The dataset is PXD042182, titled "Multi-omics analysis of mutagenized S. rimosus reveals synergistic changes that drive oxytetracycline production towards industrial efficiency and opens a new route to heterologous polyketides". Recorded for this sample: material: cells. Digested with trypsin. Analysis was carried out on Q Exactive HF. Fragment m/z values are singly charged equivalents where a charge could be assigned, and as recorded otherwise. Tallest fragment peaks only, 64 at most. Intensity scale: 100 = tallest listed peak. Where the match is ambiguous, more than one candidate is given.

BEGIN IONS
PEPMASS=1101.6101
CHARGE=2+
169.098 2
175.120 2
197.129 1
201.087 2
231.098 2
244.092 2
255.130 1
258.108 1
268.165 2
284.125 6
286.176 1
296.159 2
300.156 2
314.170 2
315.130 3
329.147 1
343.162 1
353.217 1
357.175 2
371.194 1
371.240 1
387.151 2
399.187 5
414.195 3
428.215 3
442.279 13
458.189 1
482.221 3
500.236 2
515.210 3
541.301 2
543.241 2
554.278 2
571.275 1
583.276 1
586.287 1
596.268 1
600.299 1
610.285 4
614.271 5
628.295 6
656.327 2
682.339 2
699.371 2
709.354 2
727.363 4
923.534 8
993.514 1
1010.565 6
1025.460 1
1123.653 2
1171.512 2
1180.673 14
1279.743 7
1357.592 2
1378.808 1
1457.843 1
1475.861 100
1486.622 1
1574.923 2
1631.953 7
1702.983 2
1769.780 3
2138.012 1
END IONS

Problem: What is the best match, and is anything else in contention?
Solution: EAIADAGVPVVGLSPIVGDAPVR, 99%

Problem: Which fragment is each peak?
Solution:
- 169.098: internal AP
- 175.120: y1
- 197.129: internal VP
- 201.087: b2
- 244.092: internal DAG
- 258.108: internal ADA
- 268.165: internal APV
- 284.125: internal DAP
- 286.176: a3
- 296.159: b3-H2O
- 300.156: internal IAD
- 314.170: b3
- 315.130: internal ADAG
- 343.162: internal DAGV
- 353.217: internal GVPV
- 371.194: internal AIAD
- 371.240: y3
- 442.279: y4
- 482.221: b5-H2O
- 500.236: b5
- 571.275: b6
- 600.299: a7
- 610.285: b7-H2O
- 628.295: b7
- 699.371: a8
- 709.354: b8-H2O
- 727.363: b8
- 923.534: y9
- 1010.565: y10
- 1123.653: y11
- 1180.673: y12
- 1279.743: y13
- 1378.808: y14
- 1457.843: y15-H2O
- 1475.861: y15
- 1574.923: y16
- 1631.953: y17
- 1702.983: y18

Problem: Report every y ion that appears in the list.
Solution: y1, y3, y4, y9, y10, y11, y12, y13, y14, y15, y16, y17 and y18.